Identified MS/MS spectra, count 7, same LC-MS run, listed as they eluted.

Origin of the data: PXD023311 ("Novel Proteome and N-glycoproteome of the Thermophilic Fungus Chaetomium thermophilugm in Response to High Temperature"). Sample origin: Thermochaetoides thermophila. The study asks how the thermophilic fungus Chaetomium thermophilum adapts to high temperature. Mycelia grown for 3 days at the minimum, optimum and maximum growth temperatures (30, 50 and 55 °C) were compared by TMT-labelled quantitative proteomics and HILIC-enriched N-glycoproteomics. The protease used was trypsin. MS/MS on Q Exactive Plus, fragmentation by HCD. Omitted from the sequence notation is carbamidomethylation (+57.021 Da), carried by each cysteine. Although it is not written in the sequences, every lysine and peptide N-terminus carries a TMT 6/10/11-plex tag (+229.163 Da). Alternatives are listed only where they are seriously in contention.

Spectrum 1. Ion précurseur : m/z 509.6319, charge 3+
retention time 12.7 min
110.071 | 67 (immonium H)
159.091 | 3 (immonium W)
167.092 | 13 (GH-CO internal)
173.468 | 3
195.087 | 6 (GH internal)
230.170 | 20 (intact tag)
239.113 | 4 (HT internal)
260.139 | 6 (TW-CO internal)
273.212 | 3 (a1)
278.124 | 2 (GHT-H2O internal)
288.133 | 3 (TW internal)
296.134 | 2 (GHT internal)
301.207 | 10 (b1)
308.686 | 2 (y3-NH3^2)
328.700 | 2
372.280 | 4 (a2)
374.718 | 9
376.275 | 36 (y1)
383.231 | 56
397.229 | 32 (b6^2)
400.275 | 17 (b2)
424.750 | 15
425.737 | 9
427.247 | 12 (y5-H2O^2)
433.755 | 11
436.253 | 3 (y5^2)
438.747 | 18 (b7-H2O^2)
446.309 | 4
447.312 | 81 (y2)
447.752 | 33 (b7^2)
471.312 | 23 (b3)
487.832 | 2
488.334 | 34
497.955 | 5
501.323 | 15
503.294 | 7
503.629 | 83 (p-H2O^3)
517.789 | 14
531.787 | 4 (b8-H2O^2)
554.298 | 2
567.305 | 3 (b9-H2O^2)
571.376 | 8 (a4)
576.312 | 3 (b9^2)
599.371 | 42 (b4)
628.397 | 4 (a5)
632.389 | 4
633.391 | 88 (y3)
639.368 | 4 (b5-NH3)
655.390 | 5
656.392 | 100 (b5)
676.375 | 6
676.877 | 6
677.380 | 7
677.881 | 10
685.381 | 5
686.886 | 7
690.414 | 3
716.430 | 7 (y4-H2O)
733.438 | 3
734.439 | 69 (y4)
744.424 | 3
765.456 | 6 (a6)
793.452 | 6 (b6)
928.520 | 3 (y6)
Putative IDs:
* AVAQGHTWAK (0.99)
Precursor error: -2.1 ppm
Observed mass: 1525.874 Da

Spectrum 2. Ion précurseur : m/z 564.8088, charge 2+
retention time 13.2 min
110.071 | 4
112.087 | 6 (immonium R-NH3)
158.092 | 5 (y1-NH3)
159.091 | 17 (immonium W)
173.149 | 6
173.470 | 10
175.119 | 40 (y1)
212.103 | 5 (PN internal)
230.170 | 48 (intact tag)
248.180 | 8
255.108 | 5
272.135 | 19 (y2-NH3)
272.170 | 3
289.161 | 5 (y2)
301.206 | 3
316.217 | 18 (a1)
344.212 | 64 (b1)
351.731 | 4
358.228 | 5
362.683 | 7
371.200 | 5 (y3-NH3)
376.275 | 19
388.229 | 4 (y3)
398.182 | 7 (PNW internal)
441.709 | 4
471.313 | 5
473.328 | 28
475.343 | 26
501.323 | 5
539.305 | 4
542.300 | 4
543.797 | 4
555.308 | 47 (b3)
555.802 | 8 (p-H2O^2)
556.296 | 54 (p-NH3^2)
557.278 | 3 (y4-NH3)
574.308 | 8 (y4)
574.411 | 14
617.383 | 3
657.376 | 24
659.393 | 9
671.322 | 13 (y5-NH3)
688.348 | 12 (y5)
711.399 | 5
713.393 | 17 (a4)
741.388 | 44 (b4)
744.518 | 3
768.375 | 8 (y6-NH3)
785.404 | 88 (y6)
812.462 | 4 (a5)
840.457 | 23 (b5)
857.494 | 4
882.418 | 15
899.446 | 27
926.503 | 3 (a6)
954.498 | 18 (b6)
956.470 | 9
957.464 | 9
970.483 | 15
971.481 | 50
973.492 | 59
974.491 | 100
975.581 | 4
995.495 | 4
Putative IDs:
* NPNWVNR (0.99)
Precursor error: -0.7 ppm
Observed mass: 1127.603 Da

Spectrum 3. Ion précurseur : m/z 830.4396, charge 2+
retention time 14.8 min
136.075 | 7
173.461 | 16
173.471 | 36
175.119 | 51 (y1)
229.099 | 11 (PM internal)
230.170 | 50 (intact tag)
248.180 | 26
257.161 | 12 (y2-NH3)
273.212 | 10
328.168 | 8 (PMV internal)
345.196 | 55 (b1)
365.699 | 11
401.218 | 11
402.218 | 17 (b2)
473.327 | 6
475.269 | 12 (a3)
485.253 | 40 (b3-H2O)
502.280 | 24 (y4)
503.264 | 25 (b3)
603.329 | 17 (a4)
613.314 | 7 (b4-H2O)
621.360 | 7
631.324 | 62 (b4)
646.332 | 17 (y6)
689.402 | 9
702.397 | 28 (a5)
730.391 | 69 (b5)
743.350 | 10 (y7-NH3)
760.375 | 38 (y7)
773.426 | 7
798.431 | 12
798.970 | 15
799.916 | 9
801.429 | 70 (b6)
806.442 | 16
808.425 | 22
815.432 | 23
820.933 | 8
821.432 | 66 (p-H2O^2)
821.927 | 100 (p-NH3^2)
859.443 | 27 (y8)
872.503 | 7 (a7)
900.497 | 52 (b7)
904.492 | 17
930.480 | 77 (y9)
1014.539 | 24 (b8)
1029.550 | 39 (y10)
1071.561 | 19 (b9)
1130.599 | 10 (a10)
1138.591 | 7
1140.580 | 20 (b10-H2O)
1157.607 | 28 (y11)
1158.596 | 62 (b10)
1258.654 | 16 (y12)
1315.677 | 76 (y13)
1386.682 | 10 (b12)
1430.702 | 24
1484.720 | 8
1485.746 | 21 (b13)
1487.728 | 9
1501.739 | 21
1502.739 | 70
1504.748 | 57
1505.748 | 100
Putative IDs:
* DGTQVAVNGSPMVR (0.99)
Precursor error: +2.0 ppm
Observed mass: 1658.865 Da

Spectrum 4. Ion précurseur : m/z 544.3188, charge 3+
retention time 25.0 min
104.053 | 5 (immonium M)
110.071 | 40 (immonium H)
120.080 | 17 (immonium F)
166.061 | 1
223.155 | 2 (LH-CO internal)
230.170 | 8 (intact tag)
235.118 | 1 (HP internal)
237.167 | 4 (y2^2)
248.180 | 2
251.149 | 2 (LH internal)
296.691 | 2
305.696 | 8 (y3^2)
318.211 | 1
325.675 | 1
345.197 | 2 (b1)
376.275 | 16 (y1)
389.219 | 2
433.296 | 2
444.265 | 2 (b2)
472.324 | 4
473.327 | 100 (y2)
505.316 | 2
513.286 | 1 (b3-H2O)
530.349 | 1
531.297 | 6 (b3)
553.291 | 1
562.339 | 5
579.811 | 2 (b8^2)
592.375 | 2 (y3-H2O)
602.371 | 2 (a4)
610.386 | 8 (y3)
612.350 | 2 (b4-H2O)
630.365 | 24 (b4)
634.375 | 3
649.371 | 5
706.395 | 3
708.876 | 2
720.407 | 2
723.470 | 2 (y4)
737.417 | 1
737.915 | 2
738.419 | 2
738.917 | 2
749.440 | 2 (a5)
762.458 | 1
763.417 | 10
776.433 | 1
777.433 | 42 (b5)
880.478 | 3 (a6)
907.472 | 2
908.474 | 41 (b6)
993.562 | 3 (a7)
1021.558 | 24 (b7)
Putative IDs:
* DVSVFMLHPK (0.99)
Precursor error: +1.7 ppm
Observed mass: 1629.935 Da

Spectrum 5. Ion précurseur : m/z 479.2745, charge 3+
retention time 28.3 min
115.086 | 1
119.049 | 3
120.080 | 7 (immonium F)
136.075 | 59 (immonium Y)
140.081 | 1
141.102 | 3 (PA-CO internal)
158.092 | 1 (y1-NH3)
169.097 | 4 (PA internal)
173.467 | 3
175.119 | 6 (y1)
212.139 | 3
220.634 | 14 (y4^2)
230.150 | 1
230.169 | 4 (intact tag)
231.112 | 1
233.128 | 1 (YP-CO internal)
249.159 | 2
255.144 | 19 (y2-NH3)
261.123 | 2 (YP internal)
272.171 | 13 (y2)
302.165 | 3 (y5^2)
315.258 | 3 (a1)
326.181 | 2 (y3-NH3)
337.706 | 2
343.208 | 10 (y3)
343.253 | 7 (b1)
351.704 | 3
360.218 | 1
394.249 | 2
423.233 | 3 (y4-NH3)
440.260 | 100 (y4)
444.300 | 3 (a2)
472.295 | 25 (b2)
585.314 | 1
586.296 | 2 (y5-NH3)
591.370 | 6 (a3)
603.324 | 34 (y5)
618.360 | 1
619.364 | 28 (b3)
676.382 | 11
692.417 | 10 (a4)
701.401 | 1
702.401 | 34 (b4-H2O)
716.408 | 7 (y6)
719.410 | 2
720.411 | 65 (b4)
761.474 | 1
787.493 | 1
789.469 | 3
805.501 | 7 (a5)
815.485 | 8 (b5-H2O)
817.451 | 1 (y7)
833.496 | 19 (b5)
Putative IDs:
* LEFTIYPAPR (0.99)
Precursor error: -4.0 ppm
Observed mass: 1434.802 Da

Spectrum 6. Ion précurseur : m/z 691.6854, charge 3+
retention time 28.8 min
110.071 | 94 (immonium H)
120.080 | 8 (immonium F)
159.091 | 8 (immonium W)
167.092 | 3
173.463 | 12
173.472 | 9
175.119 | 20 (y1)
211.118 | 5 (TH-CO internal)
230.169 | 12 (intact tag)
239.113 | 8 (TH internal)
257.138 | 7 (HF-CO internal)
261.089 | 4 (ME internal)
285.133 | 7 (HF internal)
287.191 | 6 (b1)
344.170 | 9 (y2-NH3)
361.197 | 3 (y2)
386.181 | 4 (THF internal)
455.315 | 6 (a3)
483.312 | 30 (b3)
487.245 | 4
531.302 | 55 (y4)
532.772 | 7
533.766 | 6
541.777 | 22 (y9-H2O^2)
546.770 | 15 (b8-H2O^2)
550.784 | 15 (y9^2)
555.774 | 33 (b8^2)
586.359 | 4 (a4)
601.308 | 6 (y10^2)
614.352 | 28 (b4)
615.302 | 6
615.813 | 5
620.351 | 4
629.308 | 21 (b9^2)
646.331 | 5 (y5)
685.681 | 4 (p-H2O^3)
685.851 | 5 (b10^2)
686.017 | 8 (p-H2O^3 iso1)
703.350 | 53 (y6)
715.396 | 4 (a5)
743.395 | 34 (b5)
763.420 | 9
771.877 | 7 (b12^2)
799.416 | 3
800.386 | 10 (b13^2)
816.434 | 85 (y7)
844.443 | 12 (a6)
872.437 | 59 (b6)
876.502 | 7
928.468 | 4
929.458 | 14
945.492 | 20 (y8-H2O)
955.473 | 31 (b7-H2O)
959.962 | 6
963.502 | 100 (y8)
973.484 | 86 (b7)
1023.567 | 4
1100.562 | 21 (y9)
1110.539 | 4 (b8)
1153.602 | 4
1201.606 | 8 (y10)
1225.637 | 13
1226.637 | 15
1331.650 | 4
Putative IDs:
* GPVMEETHFLGDGLWR (0.99)
Precursor error: -0.4 ppm
Observed mass: 2072.034 Da
Likely interfering peptide: GYALELFQGR [z=2] - y5 620.351, b5 763.420, b6 876.502, b7 1023.567

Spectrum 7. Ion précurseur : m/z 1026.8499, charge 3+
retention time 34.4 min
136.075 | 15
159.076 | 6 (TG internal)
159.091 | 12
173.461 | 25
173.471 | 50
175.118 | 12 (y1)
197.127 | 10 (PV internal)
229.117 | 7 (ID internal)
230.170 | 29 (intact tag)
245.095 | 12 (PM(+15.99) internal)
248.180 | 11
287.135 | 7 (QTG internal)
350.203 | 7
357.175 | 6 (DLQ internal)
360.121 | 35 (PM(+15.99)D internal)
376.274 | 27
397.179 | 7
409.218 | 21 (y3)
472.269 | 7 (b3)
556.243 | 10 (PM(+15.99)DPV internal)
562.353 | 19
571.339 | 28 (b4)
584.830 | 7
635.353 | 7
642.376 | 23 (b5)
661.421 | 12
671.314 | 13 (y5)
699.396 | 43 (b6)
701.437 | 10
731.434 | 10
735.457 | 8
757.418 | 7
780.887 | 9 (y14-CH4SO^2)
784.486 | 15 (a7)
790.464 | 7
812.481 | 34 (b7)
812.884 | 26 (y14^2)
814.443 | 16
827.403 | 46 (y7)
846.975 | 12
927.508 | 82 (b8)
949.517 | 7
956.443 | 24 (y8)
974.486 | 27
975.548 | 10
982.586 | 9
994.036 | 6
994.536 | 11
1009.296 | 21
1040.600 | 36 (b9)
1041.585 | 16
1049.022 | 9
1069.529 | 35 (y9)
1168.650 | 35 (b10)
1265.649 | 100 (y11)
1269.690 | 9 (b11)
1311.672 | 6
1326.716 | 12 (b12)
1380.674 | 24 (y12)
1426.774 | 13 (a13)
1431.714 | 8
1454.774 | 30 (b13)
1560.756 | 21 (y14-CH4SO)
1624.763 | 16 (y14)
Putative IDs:
* AGNVAGIDLQTGQPM(+15.99)DPVLEGVFDSFR (0.99)
Precursor error: -1.7 ppm
Observed mass: 3077.528 Da